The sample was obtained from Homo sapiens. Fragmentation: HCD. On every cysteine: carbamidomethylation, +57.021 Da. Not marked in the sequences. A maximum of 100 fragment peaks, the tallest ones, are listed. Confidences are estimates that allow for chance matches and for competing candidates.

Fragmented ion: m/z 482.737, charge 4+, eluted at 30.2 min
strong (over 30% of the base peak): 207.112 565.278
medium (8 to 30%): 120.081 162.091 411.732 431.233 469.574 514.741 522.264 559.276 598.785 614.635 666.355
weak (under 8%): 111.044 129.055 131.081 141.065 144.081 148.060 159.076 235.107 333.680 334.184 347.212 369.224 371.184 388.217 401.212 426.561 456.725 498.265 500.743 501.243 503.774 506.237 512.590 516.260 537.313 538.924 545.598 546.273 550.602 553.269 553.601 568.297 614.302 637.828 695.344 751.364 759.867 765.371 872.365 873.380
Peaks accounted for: 565.278 y15+++ | 207.112 a2 | 431.233 y11+++ | 120.081 immonium F | 666.355 y6 | 411.732 y7++ | 614.635 y16+++ M+1 | 469.574 y12+++ | 614.302 y16+++ | 568.297 y10++ | 235.107 b2 | 498.265 y4 | 546.273 y14+++ | 695.344 y12-NH3++ | 512.590 y13+++ | 159.076 GT internal | 873.380 b8-NH3 | 759.867 y13-NH3++ | 148.060 y1 | 637.828 y11-NH3++ | 333.680 y6++ | 401.212 y3 | 141.065 GT-H2O internal | 131.081 GT-CO internal
Ranking:
- SFGTEDRPTDRPAPPRE (confidence 99%)
Monoisotopic mass: 1926.9184 Da
Intensity explained: 73%
Cleavages seen: 12 of 16
Species: Homo sapiens